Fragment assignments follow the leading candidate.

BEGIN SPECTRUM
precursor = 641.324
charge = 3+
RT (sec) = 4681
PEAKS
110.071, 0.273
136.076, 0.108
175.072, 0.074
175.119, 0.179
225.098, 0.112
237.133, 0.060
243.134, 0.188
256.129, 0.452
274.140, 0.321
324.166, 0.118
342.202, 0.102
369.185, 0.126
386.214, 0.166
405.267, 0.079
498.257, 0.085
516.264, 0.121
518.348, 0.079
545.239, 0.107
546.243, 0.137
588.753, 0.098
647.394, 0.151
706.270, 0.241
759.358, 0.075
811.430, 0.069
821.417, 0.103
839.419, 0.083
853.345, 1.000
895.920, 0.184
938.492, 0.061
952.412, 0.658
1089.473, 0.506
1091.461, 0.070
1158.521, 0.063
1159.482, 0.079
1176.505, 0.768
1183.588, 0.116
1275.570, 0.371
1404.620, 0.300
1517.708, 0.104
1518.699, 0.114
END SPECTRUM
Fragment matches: 175.12 [y1]; 386.21 [y3]; 546.24 [y4]; 706.27 [y5]; 853.35 [y6]; 952.41 [y7]; 1089.47 [y8]; 545.24 [y8^2]; 1176.51 [y9]; 588.75 [y9^2]; 1275.57 [y10]; 1404.62 [y11]; 1517.71 [y12]; 759.36 [y12^2]; 895.92 [y15^2]; 405.27 [b4]; 518.35 [b5]; 647.39 [b6]; 369.19 [y3-NH3]; 1159.48 [y9-NH3]; 175.07 [internal SS]; 225.10 [internal SH]; 237.13 [internal HV]; 243.13 [internal LE]; 256.13 [internal SSV-H2O]; 274.14 [internal SSV]; 324.17 [internal VSH]; 342.20 [internal VLE]; 110.07 [imm H]; 1518.70 [y12 iso1]
Ranked matches:
1. (+32.06)-VSSVLEVSHVFC(+57.02)C(+57.02)PNR, good, 90%
Mods: a deuterated dimethyl label on the N-terminus, carbamidomethylation on C12 and carbamidomethylation on C13
Chemical formula: C82H128[2H]4N24O25S2
Bonds covered: 12 of 15
Order not fixed by the main ion series: S2-V4, P14-N15

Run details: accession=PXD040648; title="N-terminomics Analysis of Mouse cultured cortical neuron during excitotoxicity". This one is from Mus musculus. Recorded for this sample: strain: C57BL/6; material: primary cortical neurons (embryonic, 7 days in vitro); medium: neurobasal medium with B27; extract: N-terminal peptide enrichment (TAILS); fraction: fraction 2. Proteolysis was carried out with trypsin. Fragmentation was carried out by HCD, with LTQ Orbitrap as the instrument.